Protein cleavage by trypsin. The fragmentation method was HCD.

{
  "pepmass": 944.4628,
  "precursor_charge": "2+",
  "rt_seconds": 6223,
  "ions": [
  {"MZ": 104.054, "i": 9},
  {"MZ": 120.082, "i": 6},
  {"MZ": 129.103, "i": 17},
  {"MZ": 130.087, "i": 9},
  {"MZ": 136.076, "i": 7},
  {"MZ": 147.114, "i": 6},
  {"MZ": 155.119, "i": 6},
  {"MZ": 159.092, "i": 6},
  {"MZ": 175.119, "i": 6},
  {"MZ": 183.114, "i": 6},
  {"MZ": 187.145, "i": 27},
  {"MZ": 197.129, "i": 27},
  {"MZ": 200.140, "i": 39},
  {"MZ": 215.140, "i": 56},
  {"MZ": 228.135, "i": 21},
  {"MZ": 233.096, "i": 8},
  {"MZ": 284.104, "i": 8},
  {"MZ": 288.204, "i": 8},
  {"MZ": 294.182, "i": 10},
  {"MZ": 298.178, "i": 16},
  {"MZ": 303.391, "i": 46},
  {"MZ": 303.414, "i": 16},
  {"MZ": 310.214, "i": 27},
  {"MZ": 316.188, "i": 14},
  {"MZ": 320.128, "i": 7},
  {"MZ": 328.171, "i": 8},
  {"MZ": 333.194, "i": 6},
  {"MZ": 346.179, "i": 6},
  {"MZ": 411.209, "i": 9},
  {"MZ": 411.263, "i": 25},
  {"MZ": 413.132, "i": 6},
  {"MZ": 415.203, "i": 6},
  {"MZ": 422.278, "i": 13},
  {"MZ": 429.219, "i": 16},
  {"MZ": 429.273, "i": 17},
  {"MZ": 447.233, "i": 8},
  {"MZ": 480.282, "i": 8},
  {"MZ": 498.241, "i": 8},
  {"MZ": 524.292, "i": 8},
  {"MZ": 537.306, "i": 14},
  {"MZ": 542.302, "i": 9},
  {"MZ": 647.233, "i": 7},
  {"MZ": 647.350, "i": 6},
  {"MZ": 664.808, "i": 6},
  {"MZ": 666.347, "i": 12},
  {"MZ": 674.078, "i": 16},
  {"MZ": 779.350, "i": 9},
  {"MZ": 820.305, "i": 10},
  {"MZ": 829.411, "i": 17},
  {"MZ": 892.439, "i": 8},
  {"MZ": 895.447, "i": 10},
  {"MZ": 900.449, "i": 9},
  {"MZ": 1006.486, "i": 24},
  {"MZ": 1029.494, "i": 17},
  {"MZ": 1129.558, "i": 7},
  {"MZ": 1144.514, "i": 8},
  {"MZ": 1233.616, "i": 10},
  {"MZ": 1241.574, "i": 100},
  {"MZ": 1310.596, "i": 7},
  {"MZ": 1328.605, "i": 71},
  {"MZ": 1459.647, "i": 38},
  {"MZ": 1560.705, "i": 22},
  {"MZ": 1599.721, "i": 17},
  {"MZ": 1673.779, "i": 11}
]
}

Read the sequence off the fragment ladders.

Precursor m/z 944.4628 at 2+ works out to 1886.911 Da neutral mass.

Beginning at water plus a proton (19.018), read the y ions from the C-terminus:
y1 147.114: +128.096 = K
y2 294.182: +147.068 = F
y3 422.278: +128.096 = K
y4 537.306: +115.028 = D
y5 666.347: +129.041 = E
y6 829.411: +163.064 = Y
y7 900.449: +71.038 = A
y8 1029.494: +129.045 = E
y9 1144.514: +115.020 = D
y10 1241.574: +97.060 = P
y11 1328.605: +87.031 = S
y12 1459.647: +131.042 = M
y13 1560.705: +101.058 = T
y14 1673.779: +113.074 = L/I
Last y ion to MH+: 214.14 = a gap that fits L/I + T (order open)

In the b series, reading runs from the N-terminus and begins at a proton (1.007):
b2 215.140: +214.133 = a gap that fits L/I + T (order open)
b4 429.273: +214.133 = a gap that fits L/I + T (order open)
b6 647.350: +218.077 = a gap that fits A + M(+15.99), or M + S (order open)

The steps fix <gap 214.133>LTMSPDEAYEDKFK, where a mass stands for residues that they leave open. Leu and Ile weigh the same, so both are written L.

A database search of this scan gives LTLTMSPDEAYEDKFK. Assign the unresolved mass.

LT accounts for the 214.133 gap (calc. 214.132).
Total: 1886.897 Da calculated, 1886.911 Da from the precursor.

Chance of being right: 99%
Fragment annotation: 104.05: immonium M, 120.08: immonium F, 129.10: y1-H2O+, 130.09: y1-NH3+, 136.08: immonium Y, 147.11: y1+, 187.15: a2+, 197.13: b2-H2O+, 215.14: b2+, 233.10: TM internal, 294.18: y2+, 298.18: TLT-H2O internal, 310.21: b3-H2O+, 316.19: TLT internal, 320.13: TMS internal, 328.17: LTM-H2O internal, 346.18: LTM internal, 411.26: b4-H2O+, 422.28: y3+, 429.27: b4+, 537.31: y4+, 542.30: b5-H2O+, 647.35: b6+, 664.81: y11++, 666.35: y5+, 829.41: y6+, 900.45: y7+, 1029.49: y8+, 1144.51: y9+, 1241.57: y10+, 1310.60: y11-H2O+, 1328.61: y11+, 1459.65: y12+, 1560.71: y13+, 1673.78: y14+